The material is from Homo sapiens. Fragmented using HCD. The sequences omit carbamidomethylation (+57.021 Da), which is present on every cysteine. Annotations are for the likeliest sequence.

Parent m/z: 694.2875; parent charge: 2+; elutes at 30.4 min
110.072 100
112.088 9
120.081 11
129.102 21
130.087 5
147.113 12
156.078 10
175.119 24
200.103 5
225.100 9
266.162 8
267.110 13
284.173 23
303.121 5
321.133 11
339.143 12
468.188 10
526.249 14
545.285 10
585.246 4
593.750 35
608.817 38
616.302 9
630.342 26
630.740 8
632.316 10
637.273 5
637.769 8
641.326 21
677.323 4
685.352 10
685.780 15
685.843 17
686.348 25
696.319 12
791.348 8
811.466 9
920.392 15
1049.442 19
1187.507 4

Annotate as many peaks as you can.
[(147.113, "y1 +K"), (284.173, "y2 +H"), (545.285, "y4 +NF"), (791.348, "y6 +MD"), (920.392, "y7 +E"), (1049.442, "y8 +E"), (593.750, "y9++ +H"), (637.273, "y10++ +S"), (339.143, "b3 +NSH"), (468.188, "b4 +E"), (129.102, "y1-H2O"), (130.087, "y1-NH3"), (266.162, "y2-H2O"), (585.246, "y9-NH3++"), (321.133, "b3-H2O"), (685.780, "p-NH3++"), (225.100, "SH internal"), (267.110, "HE internal"), (110.072, "Imm-H"), (120.081, "Imm-F")]

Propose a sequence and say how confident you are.
NSHEEMDNFHK [99%]

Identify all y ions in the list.
y1, y2, y4, y6, y7, y8, y9 and y10.